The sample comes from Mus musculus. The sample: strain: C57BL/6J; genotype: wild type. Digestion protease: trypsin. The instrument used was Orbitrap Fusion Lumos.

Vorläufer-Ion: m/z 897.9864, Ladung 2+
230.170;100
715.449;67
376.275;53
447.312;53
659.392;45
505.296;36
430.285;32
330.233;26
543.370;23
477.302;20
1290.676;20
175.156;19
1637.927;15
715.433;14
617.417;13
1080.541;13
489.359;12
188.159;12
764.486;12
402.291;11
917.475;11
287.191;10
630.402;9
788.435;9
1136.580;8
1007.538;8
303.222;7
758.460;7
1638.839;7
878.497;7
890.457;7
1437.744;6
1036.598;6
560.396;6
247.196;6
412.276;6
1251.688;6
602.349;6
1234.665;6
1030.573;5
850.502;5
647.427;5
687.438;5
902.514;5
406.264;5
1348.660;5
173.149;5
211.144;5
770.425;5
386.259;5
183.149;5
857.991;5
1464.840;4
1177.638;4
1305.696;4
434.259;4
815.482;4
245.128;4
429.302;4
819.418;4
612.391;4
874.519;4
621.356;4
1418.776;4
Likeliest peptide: [TMT6plex]-QFPLYEEPDAK[TMT6plex], 99%
Modifications: a TMT 6/10/11-plex tag on the N-terminus and a TMT 6/10/11-plex tag on K11
Intensity explained: 60%
Backbone bonds with an ion: 9 of 10
Protein match: A-kinase anchor protein 8 (Akap8, Q9DBR0)
Species: Mus musculus
Observed mass: 1793.958 Da
Assigned peaks:
230.170;100 [intact tag]
715.449;67 [?]
376.275;53 [y1]
447.312;53 [y2]
659.392;45 [y4]
505.296;36 [b2]
430.285;32 [y2-NH3]
330.233;26 [a1]
543.370;23 [?]
477.302;20 [a2]
1290.676;20 [y9]
175.156;19 [?]
1637.927;15 [?]
715.433;14 [b4]
617.417;13 [?]
1080.541;13 [y7]
489.359;12 [?]
188.159;12 [?]
764.486;12 [?]
402.291;11 [?]
917.475;11 [y6]
287.191;10 [?]
630.402;9 [?]
788.435;9 [y5]
1136.580;8 [b7]
1007.538;8 [b6]
303.222;7 [?]
758.460;7 [?]
1638.839;7 [?]
878.497;7 [b5]
890.457;7 [?]
1437.744;6 [y10]
1036.598;6 [?]
560.396;6 [?]
247.196;6 [?]
412.276;6 [?]
1251.688;6 [?]
602.349;6 [b3]
1234.665;6 [?]
1030.573;5 [?]
850.502;5 [a5]
647.427;5 [?]
687.438;5 [a4]
902.514;5 [?]
406.264;5 [?]
1348.660;5 [b9]
173.149;5 [?]
211.144;5 [PL internal]
770.425;5 [y5-H2O]
386.259;5 [?]
183.149;5 [PL-CO internal]
857.991;5 [?]
1464.840;4 [?]
1177.638;4 [?]
1305.696;4 [?]
434.259;4 [?]
815.482;4 [?]
245.128;4 [FP internal]
429.302;4 [y2-H2O]
819.418;4 [?]
612.391;4 [?]
874.519;4 [?]
621.356;4 [?]
1418.776;4 [?]